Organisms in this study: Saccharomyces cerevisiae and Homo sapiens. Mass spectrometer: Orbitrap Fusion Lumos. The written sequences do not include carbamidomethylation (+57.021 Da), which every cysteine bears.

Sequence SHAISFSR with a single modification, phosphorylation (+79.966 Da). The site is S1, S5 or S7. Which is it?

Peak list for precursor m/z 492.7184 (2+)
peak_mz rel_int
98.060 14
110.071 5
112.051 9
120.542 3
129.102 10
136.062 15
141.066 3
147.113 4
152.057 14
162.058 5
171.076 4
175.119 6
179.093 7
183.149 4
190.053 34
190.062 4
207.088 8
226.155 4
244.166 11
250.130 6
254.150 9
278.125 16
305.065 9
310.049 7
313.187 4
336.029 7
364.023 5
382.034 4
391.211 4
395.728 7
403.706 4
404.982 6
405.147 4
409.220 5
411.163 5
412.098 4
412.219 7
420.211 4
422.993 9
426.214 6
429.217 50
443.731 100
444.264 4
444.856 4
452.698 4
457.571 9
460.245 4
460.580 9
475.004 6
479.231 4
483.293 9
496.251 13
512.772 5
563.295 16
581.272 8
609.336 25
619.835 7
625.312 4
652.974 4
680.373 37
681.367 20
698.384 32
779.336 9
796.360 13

The ion evidence from y4 at 496.251, y5 at 609.336 and y6 at 680.373 matches a modified S1 and not a modification on S5. The evidence from b2 at 305.065, y5 at 609.336 and y6 at 680.373 fits S1 and not S7. With the modification at S1, the peptide reads S(+79.97)HAISFSR.

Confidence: 99%
Matched peaks: [(175.119, "y1"), (409.220, "y3"), (496.251, "y4"), (609.336, "y5"), (680.373, "y6"), (305.065, "b2"), (207.088, "b2-H3PO4"), (278.125, "b3-H3PO4"), (391.211, "b4-H3PO4"), (625.312, "b6-H3PO4"), (443.731, "prec-H3PO4^2"), (110.071, "imm H"), (681.367, "y6 isotope")]